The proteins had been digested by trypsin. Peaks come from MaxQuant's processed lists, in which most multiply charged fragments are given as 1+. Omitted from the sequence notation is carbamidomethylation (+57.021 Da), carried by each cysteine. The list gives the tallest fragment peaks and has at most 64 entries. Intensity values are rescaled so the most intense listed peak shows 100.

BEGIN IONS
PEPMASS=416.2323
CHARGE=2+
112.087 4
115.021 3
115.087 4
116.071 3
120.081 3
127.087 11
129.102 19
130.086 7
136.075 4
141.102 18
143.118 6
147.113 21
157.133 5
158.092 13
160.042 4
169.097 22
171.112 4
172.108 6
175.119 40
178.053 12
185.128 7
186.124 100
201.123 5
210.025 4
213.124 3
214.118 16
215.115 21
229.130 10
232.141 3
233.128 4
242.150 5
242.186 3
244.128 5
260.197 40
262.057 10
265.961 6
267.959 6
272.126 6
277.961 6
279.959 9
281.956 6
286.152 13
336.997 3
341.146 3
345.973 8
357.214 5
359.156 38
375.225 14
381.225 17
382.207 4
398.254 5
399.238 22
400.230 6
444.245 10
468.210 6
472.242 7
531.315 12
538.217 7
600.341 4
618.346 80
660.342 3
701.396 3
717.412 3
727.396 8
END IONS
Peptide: NVSGVDIK - 99%
Modifications: none
Molecular formula: C35H62N10O13
Error: +0.3 ppm
Share of listed intensity explained: 49%
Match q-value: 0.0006
Annotated peaks:
- 186.124: a2
- 618.346: y6
- 260.197: y2
- 359.156: SGVD internal
- 147.113: y1
- 129.102: y1-H2O
- 214.118: b2
- 375.225: y3
- 531.315: y5
- 130.086: y1-NH3
- 272.126: GVD internal
- 244.128: VSG internal
- 357.214: y3-H2O
- 600.341: y6-H2O
- 242.186: y2-H2O
- 341.146: b4-NH3
- 717.412: y7